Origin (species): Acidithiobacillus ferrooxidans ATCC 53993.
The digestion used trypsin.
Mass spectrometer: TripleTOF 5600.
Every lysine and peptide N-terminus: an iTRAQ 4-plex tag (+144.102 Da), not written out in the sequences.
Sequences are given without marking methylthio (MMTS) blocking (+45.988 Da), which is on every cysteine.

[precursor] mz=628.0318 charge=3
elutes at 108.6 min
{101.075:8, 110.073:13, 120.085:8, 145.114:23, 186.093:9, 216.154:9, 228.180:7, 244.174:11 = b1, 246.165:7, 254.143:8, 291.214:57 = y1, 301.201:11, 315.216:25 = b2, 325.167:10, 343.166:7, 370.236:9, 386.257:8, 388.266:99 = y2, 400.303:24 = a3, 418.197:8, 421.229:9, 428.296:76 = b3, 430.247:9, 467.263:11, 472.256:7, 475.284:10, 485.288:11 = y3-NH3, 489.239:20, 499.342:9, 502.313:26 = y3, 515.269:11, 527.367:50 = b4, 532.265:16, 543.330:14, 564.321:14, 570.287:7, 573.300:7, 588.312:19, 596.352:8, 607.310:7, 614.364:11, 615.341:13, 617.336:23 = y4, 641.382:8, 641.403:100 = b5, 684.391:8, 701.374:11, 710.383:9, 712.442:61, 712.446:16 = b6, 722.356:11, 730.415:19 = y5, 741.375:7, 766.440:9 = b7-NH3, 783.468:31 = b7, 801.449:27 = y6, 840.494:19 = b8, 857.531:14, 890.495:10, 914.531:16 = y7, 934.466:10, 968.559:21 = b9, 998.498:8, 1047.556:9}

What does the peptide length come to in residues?
16 residues.

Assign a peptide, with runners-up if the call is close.
VALVNAAGQLALDNPK
Match probability: 0.99